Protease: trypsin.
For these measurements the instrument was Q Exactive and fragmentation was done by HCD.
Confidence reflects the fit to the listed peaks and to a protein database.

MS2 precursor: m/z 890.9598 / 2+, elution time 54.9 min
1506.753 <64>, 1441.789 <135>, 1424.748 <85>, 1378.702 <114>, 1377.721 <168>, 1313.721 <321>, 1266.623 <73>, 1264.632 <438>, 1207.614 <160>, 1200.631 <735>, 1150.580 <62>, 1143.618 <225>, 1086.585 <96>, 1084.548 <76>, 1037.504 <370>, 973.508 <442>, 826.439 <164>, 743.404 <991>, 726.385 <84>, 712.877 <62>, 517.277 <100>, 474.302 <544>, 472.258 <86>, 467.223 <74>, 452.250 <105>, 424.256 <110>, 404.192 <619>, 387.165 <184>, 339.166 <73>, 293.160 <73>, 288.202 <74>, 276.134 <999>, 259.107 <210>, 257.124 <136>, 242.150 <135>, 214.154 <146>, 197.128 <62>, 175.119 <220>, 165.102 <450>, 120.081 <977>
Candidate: FQQLGGIFM(ox)PGDSVLR
Assignment confidence: almost certain
Runners-up: none found
Mass error: +4.1 ppm
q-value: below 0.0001
Order not shown by the fragments: F1-Q2, F8-M9, P10-D12, S13-V14
Marked peaks: imm. F = 120.081, y1 = 175.119, internal-QL-CO = 214.154, internal-QL = 242.150, internal-QQ = 257.124, b2-NH3 = 259.107, b2 = 276.134, y2 = 288.202, b3-NH3 = 387.165, b3 = 404.192, y4 = 474.302, b4 = 517.277, b7-H2O = 726.385, y7 = 743.404, y8-CH4SO = 826.439, y9-CH4SO = 973.508, y9 = 1037.504, y10-CH4SO = 1086.585, y11-CH4SO = 1143.618, y10 = 1150.580, y12-CH4SO = 1200.631, y11 = 1207.614, y12 = 1264.632, y13-CH4SO = 1313.721, y13 = 1377.721